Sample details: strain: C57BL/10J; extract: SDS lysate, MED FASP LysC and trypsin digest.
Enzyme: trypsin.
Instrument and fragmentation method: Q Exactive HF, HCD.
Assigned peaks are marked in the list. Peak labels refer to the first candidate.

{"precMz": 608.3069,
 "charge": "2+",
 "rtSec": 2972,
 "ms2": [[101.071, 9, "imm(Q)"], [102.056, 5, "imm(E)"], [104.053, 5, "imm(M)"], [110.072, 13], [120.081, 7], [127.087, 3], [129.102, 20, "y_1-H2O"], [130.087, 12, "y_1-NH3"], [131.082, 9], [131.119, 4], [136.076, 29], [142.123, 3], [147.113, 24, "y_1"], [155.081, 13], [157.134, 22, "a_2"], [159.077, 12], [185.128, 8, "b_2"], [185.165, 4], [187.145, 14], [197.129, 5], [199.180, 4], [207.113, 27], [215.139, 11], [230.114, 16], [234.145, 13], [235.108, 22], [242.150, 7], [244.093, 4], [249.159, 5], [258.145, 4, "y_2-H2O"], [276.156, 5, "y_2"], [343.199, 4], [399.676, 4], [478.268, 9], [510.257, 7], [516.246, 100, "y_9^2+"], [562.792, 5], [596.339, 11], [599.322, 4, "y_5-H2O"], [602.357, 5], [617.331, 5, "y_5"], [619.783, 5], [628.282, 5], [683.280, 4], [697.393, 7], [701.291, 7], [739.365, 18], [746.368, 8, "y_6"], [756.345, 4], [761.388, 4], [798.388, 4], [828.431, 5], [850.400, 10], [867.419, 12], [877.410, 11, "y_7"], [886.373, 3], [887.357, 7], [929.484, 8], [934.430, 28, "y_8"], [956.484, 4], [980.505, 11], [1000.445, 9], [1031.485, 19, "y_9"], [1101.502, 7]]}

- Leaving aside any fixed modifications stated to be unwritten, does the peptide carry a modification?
  No reportable modification.

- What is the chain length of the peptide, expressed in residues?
  11 residues.

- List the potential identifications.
    ALPGMENVQEK (prob. 99%)

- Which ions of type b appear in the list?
  b2.